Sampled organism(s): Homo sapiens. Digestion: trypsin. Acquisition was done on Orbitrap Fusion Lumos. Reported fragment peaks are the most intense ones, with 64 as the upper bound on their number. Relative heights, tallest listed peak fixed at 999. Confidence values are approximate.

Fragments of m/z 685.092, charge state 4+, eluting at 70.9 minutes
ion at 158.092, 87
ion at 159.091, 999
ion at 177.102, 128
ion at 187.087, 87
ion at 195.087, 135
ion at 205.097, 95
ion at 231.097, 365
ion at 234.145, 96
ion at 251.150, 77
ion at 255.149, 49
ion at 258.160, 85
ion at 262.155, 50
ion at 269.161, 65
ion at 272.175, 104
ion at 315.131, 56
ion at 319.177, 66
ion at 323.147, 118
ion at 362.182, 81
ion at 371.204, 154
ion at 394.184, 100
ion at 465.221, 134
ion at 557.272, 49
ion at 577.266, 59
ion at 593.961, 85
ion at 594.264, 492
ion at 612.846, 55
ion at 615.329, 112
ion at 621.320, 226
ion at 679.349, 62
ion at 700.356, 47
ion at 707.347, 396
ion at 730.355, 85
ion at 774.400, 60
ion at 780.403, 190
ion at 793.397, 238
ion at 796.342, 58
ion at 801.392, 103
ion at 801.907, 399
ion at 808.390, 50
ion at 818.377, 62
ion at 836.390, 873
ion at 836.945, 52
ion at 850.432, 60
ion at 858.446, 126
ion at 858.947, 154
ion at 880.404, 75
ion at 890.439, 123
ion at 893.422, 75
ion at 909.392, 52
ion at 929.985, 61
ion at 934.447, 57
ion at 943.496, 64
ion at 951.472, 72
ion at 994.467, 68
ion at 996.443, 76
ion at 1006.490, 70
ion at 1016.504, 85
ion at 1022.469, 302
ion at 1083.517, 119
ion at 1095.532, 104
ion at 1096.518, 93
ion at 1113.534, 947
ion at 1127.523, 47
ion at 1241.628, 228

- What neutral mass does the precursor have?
  Multiplying (m/z − 1.00728) by 4 gives a neutral mass of 2736.339 Da.

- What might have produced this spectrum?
  GHQAAEIEWLGFR[Deamidated]KPSQADMLHSK
Certainty: 90%

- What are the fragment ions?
  234.15,y2
371.20,y3
615.33,y5
730.36,y6
801.39,y7
1113.53,y10
557.27,y10²⁺
1241.63,y11
621.32,y11²⁺
801.91,y14²⁺
858.45,y15²⁺
195.09,b2
323.15,b3
394.18,b4
465.22,b5
594.26,b6
707.35,b7
836.39,b8
1022.47,b9
177.10,y3-H2O²⁺
1095.53,y10-H2O
1096.52,y10-NH3
793.40,y14-NH3²⁺
818.38,b8-H2O
679.35,a7
808.39,a8
205.10,int GF
251.15,int LH
315.13,int QAD
362.18,int GFR[Deamidated]
159.09,Imm-W
858.95,y15²⁺ isotope

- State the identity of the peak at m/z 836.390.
  m/z 836.390 is b8: the first 8 residues (GHQAAEIE), charge 1+.